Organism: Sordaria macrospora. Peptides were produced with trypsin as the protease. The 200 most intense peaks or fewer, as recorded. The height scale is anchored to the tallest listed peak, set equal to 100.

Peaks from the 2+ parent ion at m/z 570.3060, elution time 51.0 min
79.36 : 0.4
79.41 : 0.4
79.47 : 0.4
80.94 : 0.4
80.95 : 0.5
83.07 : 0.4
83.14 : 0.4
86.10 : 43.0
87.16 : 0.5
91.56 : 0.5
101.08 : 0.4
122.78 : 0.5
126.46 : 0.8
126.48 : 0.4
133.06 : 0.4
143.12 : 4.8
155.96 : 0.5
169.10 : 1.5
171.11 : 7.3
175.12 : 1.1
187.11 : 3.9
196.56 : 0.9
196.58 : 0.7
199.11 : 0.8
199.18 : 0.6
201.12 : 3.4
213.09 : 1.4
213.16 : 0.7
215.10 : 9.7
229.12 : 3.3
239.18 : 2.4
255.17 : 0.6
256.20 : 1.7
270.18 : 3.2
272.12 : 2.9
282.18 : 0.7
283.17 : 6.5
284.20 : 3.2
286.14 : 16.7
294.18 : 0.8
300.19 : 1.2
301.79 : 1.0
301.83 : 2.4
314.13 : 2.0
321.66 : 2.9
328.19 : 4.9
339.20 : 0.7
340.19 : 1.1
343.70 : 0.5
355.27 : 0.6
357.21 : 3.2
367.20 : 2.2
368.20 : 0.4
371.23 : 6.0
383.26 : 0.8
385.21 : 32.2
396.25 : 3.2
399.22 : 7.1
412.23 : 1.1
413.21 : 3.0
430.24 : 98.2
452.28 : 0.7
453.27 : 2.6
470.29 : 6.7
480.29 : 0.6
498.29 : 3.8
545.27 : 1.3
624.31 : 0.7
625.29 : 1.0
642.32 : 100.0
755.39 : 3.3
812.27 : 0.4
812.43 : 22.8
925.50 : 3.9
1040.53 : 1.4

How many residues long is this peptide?
Length: 11 residues.

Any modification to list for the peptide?
No, none.

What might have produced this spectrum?
VDIGIPDPTGR
Assignment confidence: confident, 99%
Not ruled out: n/a

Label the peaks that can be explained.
{"86.10": "L/I immonium", "143.12": "int. IG-CO", "171.11": "int. IG", "175.12": "y1", "187.11": "a2", "199.11": "int. PT", "201.12": "int. DI-CO", "213.09": "int. PD", "215.10": "b2", "229.12": "int. DI", "284.20": "int. IGI", "286.14": "int. DIG", "300.19": "a3", "314.13": "int. DPT", "321.66": "y6^2", "328.19": "b3", "357.21": "a4", "367.20": "b4-H2O", "368.20": "b4-H2O 13C", "385.21": "b4", "399.22": "int. DIGI", "412.23": "y4-H2O", "413.21": "y4-NH3", "430.24": "y4", "470.29": "a5", "498.29": "b5", "545.27": "y5", "624.31": "y6-H2O", "625.29": "y6-NH3", "642.32": "y6", "812.43": "y8", "1040.53": "y10"}

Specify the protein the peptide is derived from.
CDC48 protein (SMACR_00109, A0A8S8ZNS3), residues 387 to 397.

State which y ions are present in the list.
y1, y4, y5, y6, y8 and y10.

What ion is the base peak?
The ion observed at m/z 642.32 is y6. It represents the last 6 residues (PDPTGR), charge 1+.